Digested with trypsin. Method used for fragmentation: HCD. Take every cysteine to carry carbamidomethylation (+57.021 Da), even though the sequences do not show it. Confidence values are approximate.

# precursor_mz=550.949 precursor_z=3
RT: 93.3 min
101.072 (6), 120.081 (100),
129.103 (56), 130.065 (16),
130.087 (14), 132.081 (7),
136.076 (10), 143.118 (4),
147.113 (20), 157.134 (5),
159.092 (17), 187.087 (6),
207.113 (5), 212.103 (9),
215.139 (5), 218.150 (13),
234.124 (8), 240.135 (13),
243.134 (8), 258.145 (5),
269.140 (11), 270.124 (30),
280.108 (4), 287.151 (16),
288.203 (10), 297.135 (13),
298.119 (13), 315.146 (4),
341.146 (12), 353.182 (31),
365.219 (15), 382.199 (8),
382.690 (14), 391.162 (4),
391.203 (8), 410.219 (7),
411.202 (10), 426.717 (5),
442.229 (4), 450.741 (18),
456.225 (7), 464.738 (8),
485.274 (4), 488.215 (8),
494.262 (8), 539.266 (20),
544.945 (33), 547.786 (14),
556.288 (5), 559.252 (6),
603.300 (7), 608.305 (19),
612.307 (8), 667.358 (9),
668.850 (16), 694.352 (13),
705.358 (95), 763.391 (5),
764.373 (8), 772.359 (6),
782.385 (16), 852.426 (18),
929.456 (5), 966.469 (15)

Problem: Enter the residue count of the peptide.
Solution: Residues: 13.

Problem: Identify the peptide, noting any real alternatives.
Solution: QWLEKNFPNEFAK
Match confidence: almost certain, 99%

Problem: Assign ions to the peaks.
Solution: 120.08 [immonium F] | 705.36 [y6+] | 129.10 [y1-H2O+] | 544.95 [precursor-H2O+++] | 353.18 [y6++] | 539.27 [b4-H2O+] | 147.11 [y1+] | 608.31 [y5+] | 852.43 [y7+] | 159.09 [immonium W] | 782.39 [b6-NH3+] | 668.85 [y11++] | 287.15 [a2+] | 365.22 [y3+] | 966.47 [y8+] | 547.79 [y9++] | 130.09 [y1-NH3+] | 240.14 [internal EK-H2O] | 297.14 [b2-H2O+] | 298.12 [b2-NH3+] | 218.15 [y2+] | 341.15 [internal PNE] | 411.20 [b3-NH3+] | 667.36 [b5-H2O+] | 212.10 [internal PN] | 488.22 [internal FPNE] | 612.31 [y10++] | 243.13 [internal LE] | 464.74 [b7-H2O++] | 494.26 [y4+] | 391.20 [b6-H2O++] | 603.30 [y10-H2O++] | 410.22 [b3-H2O+] | 101.07 [a1+] | 559.25 [internal PNEFA] | 929.46 [b7-NH3+] | 258.15 [internal EK] | 426.72 [y7++] | 215.14 [internal LE-CO] | 485.27 [internal LEKN] | 315.15 [b2+] | 391.16 [internal NEF]

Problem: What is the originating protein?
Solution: Density-regulated protein (DENR, O43583), residues 55 to 67.

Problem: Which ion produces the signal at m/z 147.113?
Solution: The identity of the m/z 147.113 peak is y1+: the last residue (K), charge 1+.